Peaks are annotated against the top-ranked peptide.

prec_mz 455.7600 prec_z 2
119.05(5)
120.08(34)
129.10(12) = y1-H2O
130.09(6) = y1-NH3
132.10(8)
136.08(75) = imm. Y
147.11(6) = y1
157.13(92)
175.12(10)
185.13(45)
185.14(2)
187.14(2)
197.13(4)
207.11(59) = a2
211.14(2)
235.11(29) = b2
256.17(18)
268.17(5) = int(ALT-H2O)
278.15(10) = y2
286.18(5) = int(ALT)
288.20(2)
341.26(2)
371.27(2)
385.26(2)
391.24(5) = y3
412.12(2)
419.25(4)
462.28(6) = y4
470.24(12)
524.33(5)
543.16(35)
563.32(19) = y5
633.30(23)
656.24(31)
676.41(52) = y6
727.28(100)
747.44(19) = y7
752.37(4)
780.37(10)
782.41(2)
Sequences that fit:
1. YALTALMK	45%
2. YALTAIMK	45%
The sequence fits with Ile and with Leu.

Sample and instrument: Material from Homo sapiens was analysed. Precursor fragmentation: HCD.